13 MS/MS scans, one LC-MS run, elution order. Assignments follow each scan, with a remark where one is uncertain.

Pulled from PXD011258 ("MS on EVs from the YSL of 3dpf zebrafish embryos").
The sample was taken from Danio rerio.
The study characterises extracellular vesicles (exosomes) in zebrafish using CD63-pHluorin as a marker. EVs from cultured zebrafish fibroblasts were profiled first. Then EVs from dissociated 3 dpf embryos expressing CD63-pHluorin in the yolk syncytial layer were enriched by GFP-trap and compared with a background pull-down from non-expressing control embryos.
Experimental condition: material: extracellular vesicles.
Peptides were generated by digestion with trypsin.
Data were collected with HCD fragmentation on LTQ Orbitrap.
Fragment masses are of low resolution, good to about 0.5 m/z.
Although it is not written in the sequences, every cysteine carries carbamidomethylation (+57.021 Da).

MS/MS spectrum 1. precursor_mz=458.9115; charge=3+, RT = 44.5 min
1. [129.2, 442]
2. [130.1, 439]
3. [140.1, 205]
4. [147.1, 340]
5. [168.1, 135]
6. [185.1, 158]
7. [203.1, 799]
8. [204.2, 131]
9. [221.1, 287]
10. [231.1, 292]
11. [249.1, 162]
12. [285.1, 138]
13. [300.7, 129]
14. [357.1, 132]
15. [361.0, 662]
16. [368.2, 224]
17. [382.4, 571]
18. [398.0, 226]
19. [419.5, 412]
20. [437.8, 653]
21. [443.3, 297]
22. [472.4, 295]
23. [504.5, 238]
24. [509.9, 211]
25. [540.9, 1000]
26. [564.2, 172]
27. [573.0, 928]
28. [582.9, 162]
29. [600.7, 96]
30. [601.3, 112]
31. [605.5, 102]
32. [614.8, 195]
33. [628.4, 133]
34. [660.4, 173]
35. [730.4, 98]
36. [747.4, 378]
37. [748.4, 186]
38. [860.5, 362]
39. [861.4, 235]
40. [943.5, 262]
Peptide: TEHM[Oxidation]LSFRPIK (high, 99%)
Mods: oxidation on M4
Calculated monoisotopic mass: 1373.7126 Da
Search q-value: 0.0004
Ion assignments: y(1) 147.1, y(3) 357.1, y(5) 660.4, y(5)^3+ 221.1, y(6) 747.4, y(7) 860.5, y(8)^2+ 504.5, y(9)^2+ 573.0, y(9)^3+ 382.4, b(2) 231.1, b(3) 368.2, b(8)^2+ 509.9, b(10)^2+ 614.8, y(1)-H2O 129.2, y(6)-NH3 730.4, a(2) 203.1, y(10)-H2O^2+ or b(5) 628.4, y(6) M+1 748.4, y(7) M+1 861.4

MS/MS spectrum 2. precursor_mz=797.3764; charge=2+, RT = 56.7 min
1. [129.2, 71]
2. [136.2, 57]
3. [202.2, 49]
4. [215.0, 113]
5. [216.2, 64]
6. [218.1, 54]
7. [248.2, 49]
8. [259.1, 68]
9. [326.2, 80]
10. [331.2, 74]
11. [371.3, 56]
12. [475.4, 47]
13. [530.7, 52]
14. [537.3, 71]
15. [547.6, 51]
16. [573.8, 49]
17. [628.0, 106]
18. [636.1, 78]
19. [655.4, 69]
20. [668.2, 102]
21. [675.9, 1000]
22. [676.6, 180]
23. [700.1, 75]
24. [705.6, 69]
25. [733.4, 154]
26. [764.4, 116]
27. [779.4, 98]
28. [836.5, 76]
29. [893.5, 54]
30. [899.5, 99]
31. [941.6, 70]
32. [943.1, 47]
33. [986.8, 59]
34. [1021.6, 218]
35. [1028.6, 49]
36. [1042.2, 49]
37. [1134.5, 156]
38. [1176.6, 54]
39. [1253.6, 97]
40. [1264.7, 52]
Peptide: SNEELQEMQSSIAK (fairly high, 90%)
Mods: none
Calculated monoisotopic mass: 1592.7352 Da
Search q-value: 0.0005
Organism: Danio rerio
Ion assignments: y(2) 218.1, y(7) 764.4, y(8) 893.5, y(9) 1021.6, y(10) 1134.5, b(2) 202.2, b(10) 1176.6, y(1)-H2O 129.2

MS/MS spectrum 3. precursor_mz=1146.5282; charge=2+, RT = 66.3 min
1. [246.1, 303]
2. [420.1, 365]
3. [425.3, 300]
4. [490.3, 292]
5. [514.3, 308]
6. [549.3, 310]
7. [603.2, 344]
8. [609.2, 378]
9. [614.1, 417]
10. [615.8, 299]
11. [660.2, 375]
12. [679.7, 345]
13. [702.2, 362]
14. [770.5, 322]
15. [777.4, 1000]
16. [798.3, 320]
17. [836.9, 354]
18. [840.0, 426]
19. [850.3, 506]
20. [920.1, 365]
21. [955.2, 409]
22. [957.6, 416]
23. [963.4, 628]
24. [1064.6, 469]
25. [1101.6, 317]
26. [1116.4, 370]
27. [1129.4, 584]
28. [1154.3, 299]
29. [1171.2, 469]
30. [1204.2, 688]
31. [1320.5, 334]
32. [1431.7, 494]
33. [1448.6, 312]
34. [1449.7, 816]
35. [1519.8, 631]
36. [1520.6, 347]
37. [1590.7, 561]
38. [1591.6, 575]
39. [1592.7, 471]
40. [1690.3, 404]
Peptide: LCAEEVAAQEQTGQVEECLK (fairly high, 90%)
Mods: only the fixed ones
Calculated monoisotopic mass: 2291.0410 Da
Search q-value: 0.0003
Organism: Danio rerio
Ion assignments: y(3) 420.1, y(4) 549.3, y(6) 777.4, y(11) 1320.5, y(12) 1448.6, y(13) 1519.8, y(14) 1590.7, b(5) 603.2, b(6) 702.2, b(10) 1101.6, a(2) 246.1, y(13) M+1 1520.6, y(14) M+1 1591.6

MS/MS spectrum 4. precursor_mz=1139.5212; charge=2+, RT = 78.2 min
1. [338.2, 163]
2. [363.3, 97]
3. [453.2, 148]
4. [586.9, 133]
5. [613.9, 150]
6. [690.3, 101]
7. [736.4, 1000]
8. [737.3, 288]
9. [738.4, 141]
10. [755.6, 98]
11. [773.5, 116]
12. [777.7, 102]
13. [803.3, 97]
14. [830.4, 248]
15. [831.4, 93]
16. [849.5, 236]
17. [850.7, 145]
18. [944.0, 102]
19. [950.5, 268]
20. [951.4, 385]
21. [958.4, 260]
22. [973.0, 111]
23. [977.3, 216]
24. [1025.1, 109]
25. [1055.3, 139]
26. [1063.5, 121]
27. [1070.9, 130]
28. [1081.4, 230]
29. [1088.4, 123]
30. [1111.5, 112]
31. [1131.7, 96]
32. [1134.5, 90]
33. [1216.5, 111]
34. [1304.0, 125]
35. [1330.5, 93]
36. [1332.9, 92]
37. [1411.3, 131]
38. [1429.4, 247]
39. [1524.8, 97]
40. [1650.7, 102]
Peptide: SPEEEEEQQEITLPSVDYR (fairly high, 90%)
Mods: none
Calculated monoisotopic mass: 2277.0285 Da
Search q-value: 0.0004
Organism: Danio rerio
Ion assignments: y(2) 338.2, y(3) 453.2, y(6) 736.4, y(7) 849.5, y(8) 950.5, y(9) 1063.5, b(7) 830.4, b(8) 958.4, b(13)-H2O 1524.8, y(6) M+1 737.3, b(7) M+1 831.4, y(7) M+1 850.7

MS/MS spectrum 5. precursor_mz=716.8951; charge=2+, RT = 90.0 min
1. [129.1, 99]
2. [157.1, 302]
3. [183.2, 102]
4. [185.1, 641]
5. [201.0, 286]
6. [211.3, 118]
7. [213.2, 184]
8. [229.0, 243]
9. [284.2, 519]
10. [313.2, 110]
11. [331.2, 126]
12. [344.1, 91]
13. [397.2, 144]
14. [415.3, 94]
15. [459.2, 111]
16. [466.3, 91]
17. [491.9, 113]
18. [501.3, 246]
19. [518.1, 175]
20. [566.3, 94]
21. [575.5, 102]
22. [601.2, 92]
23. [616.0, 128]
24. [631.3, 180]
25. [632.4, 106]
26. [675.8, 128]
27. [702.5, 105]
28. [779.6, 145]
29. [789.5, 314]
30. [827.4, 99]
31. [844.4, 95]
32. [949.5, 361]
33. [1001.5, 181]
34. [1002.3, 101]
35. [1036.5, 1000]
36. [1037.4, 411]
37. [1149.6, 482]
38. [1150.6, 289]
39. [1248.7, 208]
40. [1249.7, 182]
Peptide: AIVLSCSALETLR (high, 99%)
Mods: only the fixed ones
Calculated monoisotopic mass: 1431.7756 Da
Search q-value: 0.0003
Organism: Danio rerio
Ion assignments: y(4) 518.1, y(5) 631.3, y(6) 702.5, y(7) 789.5, y(8) 949.5, y(9) 1036.5, y(10) 1149.6, y(10)^2+ 575.5, y(11) 1248.7, b(2) 185.1, b(3) 284.2, b(4) 397.2, y(4)-NH3 501.3, y(10)-H2O^2+ 566.3, y(11)-H2O^2+ 616.0, b(5)-H2O 466.3, a(2) 157.1, y(9) M+1 1037.4, y(10) M+1 1150.6, y(11) M+1 1249.7

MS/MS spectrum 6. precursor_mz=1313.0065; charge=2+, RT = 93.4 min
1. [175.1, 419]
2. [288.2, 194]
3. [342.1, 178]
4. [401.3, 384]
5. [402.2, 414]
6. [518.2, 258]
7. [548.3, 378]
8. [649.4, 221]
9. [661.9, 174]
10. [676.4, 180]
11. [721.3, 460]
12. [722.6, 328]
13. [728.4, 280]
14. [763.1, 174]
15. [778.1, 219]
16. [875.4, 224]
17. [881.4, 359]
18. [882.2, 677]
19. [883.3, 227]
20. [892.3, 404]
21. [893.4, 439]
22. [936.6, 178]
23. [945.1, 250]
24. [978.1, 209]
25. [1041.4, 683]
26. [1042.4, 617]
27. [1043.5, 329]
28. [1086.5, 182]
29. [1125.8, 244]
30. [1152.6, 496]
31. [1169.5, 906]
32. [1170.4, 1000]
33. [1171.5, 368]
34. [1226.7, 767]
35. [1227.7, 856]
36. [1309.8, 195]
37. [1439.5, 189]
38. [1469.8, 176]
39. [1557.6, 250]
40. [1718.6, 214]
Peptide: CQEFTNECCNIQCCGFDNIR (fairly high, 90%)
Mods: only the fixed ones
Calculated monoisotopic mass: 2623.9971 Da
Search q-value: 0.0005
Organism: Danio rerio
Ion assignments: y(1) 175.1, y(2) 288.2, y(3) 402.2, y(6) 721.3, y(7) 881.4, y(8) 1041.4, y(9) 1169.5, b(6)-NH3 763.1, b(7)-NH3 892.3, b(11)-NH3 1439.5

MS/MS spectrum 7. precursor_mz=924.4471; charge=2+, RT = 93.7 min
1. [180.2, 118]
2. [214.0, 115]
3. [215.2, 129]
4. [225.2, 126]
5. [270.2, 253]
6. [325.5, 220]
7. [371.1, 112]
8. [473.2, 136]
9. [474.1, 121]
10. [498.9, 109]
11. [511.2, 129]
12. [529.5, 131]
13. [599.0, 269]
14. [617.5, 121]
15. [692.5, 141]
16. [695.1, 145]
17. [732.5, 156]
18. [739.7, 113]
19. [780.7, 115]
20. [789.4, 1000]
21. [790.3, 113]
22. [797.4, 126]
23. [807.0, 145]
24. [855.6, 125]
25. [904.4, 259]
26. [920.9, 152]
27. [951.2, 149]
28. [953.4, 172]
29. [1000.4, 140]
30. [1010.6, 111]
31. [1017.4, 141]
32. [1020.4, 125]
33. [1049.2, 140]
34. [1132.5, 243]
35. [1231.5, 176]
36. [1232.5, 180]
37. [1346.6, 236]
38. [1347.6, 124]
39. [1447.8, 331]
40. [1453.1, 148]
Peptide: VGLMTDVDLDPGCTLNK (high, 99%)
Mods: only the fixed ones
Calculated monoisotopic mass: 1846.8805 Da
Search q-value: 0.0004
Organism: Danio rerio
Ion assignments: y(6) 692.5, y(7) 789.4, y(8) 904.4, y(9) 1017.4, y(10) 1132.5, y(11) 1231.5, y(12) 1346.6, y(13) 1447.8, b(3) 270.2, b(6) 617.5, y(7) M+1 790.3, y(12) M+1 1347.6

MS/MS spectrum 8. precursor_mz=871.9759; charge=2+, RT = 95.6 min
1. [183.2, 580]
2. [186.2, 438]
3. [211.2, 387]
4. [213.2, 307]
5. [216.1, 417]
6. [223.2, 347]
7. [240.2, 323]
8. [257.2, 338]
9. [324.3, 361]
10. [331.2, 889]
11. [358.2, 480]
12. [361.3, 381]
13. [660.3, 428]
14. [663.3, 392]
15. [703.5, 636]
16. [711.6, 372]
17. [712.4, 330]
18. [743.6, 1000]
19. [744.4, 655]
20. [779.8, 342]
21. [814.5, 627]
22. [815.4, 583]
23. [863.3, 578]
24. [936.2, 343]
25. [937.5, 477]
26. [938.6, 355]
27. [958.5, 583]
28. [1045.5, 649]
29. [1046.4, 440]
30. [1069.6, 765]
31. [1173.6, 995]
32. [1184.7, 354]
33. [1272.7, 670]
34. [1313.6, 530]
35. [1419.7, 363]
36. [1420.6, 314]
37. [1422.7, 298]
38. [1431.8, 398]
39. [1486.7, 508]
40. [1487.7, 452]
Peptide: LPLFVQSANLEVQER (high, 99%)
Mods: none
Calculated monoisotopic mass: 1741.9363 Da
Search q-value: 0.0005
Organism: Danio rerio
Ion assignments: y(5) 660.3, y(8) 958.5, y(9) 1045.5, y(10) 1173.6, y(11) 1272.7, y(12) 1419.7, b(2) 211.2, b(3) 324.3, b(13)-NH3 1422.7, a(2) 183.2, p-H2O^2+ 863.3, y(9) M+1 1046.4, y(12) M+1 1420.6

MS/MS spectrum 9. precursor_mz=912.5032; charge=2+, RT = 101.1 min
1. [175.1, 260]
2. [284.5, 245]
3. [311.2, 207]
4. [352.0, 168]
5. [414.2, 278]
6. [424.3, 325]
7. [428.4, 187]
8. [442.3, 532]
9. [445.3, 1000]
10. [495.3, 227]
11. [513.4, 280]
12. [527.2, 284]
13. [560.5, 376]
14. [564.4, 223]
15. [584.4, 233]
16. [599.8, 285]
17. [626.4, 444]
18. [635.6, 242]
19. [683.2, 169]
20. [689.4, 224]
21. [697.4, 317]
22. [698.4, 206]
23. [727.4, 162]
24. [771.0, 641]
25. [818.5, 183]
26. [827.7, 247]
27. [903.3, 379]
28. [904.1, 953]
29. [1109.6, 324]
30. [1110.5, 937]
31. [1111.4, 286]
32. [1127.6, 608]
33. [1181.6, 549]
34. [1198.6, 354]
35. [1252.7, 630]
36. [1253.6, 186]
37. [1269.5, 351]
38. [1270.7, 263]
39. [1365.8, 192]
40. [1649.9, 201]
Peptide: GLISALAAPVLEEDRNR (high, 99%)
Mods: none
Calculated monoisotopic mass: 1822.9901 Da
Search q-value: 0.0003
Organism: Danio rerio
Ion assignments: y(1) 175.1, y(3) 445.3, y(4) 560.5, y(5) 689.4, y(9) 1127.6, y(9)^2+ 564.4, y(10) 1198.6, y(10)^2+ 599.8, y(11) 1269.5, y(11)^2+ 635.6, y(13)^2+ 727.4, y(14)^2+ 771.0, y(15)^2+ 827.7, b(5) 442.3, b(7) 626.4, b(8) 697.4, b(16) 1649.9, y(9)-NH3 1110.5, y(10)-NH3 1181.6, y(12)-NH3 1365.8, b(5)-H2O 424.3, a(5) 414.2, a(6) 527.2, y(6) or y(15)-H2O^2+ 818.5, p-H2O^2+ 903.3, y(9)-NH3 M+1 1111.4, y(11) M+1 1270.7

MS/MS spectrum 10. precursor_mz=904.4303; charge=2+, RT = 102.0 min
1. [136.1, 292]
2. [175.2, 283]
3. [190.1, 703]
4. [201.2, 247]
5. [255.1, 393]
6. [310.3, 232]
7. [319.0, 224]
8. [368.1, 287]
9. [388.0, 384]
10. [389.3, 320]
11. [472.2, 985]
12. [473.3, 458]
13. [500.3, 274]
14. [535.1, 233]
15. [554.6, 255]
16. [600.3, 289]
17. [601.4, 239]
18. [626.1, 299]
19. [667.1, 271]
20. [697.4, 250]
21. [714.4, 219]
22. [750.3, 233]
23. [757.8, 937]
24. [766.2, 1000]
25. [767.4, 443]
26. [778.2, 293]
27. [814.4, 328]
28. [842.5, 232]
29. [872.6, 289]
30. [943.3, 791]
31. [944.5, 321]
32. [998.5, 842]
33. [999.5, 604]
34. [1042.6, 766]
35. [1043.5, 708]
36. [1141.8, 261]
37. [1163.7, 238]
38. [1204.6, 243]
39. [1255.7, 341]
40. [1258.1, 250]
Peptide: [Acetyl]-M[Oxidation]ESFNVVETLQPAER (high, 99%)
Mods: acetylation on the N-terminus and oxidation on M1
Calculated monoisotopic mass: 1806.8458 Da
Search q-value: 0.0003
Organism: Danio rerio
Ion assignments: y(1) 175.2, y(4) 472.2, y(5) 600.3, y(7) 814.4, y(8) 943.3, y(9) 1042.6, y(10) 1141.8, y(11) 1255.7, b(1) 190.1, b(2) 319.0, b(6) 766.2, b(4)-H2O 535.1, b(6) M+1 767.4, y(8) M+1 944.5

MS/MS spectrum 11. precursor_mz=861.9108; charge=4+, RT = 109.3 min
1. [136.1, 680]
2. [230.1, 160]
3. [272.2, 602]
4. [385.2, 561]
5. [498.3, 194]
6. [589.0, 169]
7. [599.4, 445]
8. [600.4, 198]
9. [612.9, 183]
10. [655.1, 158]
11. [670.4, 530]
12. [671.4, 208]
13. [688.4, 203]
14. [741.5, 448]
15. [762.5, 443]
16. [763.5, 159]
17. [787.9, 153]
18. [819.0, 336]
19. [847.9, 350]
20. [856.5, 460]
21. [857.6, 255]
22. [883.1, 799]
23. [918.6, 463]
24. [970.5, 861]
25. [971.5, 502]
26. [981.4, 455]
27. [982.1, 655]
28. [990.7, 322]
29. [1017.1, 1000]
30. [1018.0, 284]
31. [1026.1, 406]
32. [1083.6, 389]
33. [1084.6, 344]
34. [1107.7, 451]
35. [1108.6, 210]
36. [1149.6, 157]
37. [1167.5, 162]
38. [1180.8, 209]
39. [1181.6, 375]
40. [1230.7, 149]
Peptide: AFQMDYYYTPLMIGAAGSAYM[Oxidation]INDAATILPR (low, 60%); or AFQM[Oxidation]DYYYTPLMIGAAGSAYMINDAATILPR (very low, 20%); or AFQMDYYYTPLM[Oxidation]IGAAGSAYMINDAATILPR (very low, 10%)
Ion assignments, taking the likeliest candidate: y(2) 272.2, y(3) 385.2, y(4) 498.3, y(5) 599.4, y(6) 670.4, y(7) 741.5, y(8) 856.5, y(9) 970.5, y(10) 1083.6, y(11) 1230.7, b(18)^2+ 990.7, b(21)^2+ 1181.6, b(18)-H2O^2+ 982.1, immonium Y 136.1, y(5) M+1 600.4, y(6) M+1 671.4, y(8) M+1 857.6, y(9) M+1 971.5

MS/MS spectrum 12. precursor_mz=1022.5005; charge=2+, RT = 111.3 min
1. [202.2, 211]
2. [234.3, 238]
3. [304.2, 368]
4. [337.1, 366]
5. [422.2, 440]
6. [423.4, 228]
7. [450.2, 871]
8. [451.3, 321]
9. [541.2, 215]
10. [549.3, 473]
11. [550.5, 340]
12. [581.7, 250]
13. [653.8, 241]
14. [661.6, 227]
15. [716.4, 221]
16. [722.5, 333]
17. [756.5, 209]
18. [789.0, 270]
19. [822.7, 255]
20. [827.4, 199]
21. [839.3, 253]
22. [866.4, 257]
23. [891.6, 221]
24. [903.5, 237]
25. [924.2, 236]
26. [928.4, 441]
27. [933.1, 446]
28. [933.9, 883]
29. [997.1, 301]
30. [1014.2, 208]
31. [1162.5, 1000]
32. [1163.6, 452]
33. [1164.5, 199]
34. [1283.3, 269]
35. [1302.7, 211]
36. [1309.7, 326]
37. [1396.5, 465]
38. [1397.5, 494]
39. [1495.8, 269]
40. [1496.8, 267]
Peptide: [Gln->pyro-Glu]-QGAPIVVSFPHFYQADER (fairly high, 90%)
Mods: cyclisation to pyroglutamate on the N-terminus
Calculated monoisotopic mass: 2042.9850 Da
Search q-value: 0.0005
Organism: Danio rerio
Ion assignments: y(2) 304.2, y(7) 928.4, y(9) 1162.5, y(9)^2+ 581.7, y(10) 1309.7, y(11) 1396.5, y(12) 1495.8, b(4) 337.1, b(5) 450.2, b(6) 549.3, y(13)-H2O^2+ 789.0, a(5) 422.2, b(5) M+1 451.3, y(9) M+1 1163.6, y(11) M+1 1397.5, y(12) M+1 1496.8

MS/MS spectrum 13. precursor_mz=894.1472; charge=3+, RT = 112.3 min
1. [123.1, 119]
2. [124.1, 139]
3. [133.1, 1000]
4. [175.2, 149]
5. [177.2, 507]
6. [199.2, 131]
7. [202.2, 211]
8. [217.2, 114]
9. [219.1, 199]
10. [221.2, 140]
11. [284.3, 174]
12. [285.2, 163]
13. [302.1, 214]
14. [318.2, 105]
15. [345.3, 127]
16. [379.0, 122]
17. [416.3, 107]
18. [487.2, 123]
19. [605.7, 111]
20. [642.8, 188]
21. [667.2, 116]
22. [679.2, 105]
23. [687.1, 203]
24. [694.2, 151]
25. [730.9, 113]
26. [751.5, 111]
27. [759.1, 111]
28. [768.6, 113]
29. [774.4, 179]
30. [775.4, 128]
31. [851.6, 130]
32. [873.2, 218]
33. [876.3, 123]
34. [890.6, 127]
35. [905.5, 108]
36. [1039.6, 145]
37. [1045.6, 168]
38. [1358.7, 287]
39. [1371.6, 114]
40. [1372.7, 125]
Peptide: M[Oxidation]VACILLFETKPSVAVMSSLAGALR (fairly high, 90%)
Mods: oxidation on M1
Calculated monoisotopic mass: 2679.4162 Da
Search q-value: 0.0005
Organism: Danio rerio
Ion assignments: y(1) 175.2, y(4) 416.3, y(5) 487.2, y(8) 774.4, y(9) 905.5, y(14) 1358.7, y(20)^2+ 1045.6, b(2)^2+ 124.1, b(3) 318.2, a(2) 219.1